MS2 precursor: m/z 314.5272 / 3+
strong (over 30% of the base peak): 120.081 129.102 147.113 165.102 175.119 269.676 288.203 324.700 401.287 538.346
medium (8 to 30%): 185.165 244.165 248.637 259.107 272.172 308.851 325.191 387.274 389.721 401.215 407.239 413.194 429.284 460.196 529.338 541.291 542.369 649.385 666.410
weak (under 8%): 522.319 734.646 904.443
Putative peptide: KFQHILR [firm, 99%]
Chemical formula: C44H72N14O9 | Precursor mass error: -1.0 ppm | Share of listed intensity explained: 54% | Backbone bonds with an ion: 6 of 6 | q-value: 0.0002 | From protein: Small ribosomal subunit protein uS13 (RPS18, P62269) | Measured neutral mass: 940.560 Da | Termini: one end was not made by the enzyme | Stretches of unproven order: none
Assigned peaks: {"y1": 175.119, "y2": 288.203, "y3": 401.287, "y4": 538.346, "y4++": 269.676, "y5": 666.410, "y6++": 407.239, "b4": 541.291, "y5-NH3++": 325.191, "prec-NH3+++": 308.851, "int. FQH": 413.194, "immonium F": 120.081}

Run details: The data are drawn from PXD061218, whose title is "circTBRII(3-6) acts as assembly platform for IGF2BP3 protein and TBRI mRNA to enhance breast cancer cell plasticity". Biological source: Homo sapiens. Experimental condition: strain: MDA-MB-231; material: cell lysate; extract: RNA pull-down with biotinylated antisense probe, on-bead tryptic digest. Protein cleavage by trypsin. Peptides were fragmented with HCD and the spectra were recorded on Orbitrap Exploris 480.